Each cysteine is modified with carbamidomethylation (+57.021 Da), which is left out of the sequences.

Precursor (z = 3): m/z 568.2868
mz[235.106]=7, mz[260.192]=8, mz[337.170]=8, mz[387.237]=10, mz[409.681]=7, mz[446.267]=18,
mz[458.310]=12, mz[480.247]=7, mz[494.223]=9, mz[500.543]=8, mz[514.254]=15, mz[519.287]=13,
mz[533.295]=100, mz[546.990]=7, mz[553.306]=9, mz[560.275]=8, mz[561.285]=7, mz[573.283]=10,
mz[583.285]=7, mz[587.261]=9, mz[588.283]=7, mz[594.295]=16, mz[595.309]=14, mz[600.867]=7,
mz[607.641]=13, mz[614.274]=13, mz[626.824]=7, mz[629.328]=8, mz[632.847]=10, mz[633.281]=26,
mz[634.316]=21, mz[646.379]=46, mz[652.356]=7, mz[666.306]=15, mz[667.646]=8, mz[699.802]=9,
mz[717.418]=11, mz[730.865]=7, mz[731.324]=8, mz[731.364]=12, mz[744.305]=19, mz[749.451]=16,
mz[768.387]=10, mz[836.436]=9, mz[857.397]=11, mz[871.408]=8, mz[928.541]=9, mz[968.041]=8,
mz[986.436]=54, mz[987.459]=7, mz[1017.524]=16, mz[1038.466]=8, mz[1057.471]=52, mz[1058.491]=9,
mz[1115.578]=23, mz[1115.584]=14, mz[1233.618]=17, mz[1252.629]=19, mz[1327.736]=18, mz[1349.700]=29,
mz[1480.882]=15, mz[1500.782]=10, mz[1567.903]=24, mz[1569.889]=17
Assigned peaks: y2 260.192, y4 446.267, y5 533.295, b5 588.283, y11^2 626.824, int PHPWD 633.281, y6 646.379, y7 717.418, y13-H2O^2 730.865, y13-NH3^2 731.364, b7 871.408, b8 986.436, b9 1057.471, y10 1115.578, y11 1252.629, y12 1349.700
Call: [-17.0265]-QLEPHPWDALSADLK
Confidence in the match: confident
Modified residues: cyclisation to pyroglutamate on the N-terminus
Calculated monoisotopic mass: 1701.8362 Da
Mass error: +1.4 ppm
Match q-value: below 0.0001
Taxon: Chryseobacterium nematophagum
Order taken from the database: Q1-E3, P6-W7, A12-D13, L14-K15

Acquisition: The sample was sourced from Chryseobacterium nematophagum. Enzymatic digestion was performed using trypsin. The experiment used timsTOF HT as its mass spectrometer.